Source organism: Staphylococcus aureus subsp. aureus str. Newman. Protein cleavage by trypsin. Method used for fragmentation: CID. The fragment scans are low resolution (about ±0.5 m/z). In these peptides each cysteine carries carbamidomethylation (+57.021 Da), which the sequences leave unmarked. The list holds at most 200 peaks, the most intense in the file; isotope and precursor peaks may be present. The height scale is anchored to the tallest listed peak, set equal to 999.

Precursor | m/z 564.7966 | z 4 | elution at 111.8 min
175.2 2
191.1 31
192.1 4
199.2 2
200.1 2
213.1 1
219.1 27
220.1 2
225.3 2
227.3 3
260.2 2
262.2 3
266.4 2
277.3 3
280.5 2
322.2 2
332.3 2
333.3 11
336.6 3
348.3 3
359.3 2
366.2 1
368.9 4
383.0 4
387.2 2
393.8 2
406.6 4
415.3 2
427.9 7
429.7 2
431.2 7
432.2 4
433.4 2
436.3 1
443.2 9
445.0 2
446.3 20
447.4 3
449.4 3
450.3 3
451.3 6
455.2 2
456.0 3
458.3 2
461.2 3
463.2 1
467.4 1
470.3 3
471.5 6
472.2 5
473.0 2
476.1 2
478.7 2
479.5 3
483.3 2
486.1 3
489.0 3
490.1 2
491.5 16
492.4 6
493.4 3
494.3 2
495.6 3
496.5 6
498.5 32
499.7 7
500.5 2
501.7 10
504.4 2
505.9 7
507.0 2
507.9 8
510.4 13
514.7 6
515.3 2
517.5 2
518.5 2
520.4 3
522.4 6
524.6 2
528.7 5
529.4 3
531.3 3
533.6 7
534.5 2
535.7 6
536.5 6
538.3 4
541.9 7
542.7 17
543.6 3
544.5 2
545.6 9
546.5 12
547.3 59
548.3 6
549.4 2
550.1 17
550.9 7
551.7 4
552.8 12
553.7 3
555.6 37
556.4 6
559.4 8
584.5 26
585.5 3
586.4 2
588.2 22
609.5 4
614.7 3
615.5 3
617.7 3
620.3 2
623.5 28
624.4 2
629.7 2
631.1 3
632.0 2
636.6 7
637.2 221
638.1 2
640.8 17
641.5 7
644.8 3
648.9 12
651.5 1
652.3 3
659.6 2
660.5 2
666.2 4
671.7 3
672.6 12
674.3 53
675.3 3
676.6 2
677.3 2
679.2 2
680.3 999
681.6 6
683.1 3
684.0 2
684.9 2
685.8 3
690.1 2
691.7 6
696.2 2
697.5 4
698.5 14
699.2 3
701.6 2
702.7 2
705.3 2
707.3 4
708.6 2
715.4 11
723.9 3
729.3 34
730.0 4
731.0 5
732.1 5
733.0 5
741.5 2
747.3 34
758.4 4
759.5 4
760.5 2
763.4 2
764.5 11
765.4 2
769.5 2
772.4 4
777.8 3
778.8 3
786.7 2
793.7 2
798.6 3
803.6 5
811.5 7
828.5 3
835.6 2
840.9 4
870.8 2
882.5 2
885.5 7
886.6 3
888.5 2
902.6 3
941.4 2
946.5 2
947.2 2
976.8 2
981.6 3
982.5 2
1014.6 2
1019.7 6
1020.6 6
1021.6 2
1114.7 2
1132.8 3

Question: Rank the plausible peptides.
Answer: AFEFRLPDIGEGIHEGEIVK
Probability correct: 0.99

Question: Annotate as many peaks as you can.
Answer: 191.1 a2, 219.1 b2, 498.5 y14^3, 584.5 y11^2, 588.2 y16^3, 637.2 y17^3, 674.3 y6, 675.3 y6+i, 680.3 y18^3, 729.3 y19^3

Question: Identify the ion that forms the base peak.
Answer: Peak m/z 680.3 -> y18^3: the last 18 residues (EFRLPDIGEGIHEGEIVK), charge 3+.

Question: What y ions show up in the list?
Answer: y6, y11, y14, y16, y17, y18 and y19.